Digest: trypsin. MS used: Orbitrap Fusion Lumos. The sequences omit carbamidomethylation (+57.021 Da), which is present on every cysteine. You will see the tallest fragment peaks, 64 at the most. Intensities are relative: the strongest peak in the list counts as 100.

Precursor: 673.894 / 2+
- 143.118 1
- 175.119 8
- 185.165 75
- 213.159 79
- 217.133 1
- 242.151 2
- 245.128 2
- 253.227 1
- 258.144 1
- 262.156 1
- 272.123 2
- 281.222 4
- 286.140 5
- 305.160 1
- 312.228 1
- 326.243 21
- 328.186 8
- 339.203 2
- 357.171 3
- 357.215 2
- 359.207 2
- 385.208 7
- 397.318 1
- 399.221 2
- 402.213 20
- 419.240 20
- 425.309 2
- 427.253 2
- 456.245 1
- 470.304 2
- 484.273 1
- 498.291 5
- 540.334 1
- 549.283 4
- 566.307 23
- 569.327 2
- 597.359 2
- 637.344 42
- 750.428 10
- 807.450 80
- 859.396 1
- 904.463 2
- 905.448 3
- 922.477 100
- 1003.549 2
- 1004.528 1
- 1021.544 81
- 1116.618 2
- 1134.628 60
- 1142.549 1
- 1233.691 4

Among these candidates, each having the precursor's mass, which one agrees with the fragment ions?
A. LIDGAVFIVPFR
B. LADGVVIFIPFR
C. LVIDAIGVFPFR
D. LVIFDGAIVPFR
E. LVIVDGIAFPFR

Candidate E. Matches (b and y ions) = 5 for A, 5 for B, 8 for C, 7 for D and 15 for E.

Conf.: confident
Labelled peaks: 175.119 y1; 185.165 a2; 213.159 b2; 217.133 internal FP-CO; 242.151 internal GIA; 245.128 internal FP; 272.123 internal VDG; 286.140 internal DGI; 305.160 y2-NH3; 312.228 internal VIV; 326.243 b3; 328.186 internal IVD; 385.208 internal IVDG; 397.318 a4; 402.213 y3-NH3; 419.240 y3; 425.309 b4; 427.253 internal VIVD; 540.334 b5; 549.283 y4-NH3; 566.307 y4; 597.359 b6; 637.344 y5; 750.428 y6; 807.450 y7; 904.463 y8-H2O; 905.448 y8-NH3; 922.477 y8; 1021.544 y9; 1116.618 y10-H2O; 1134.628 y10; 1233.691 y11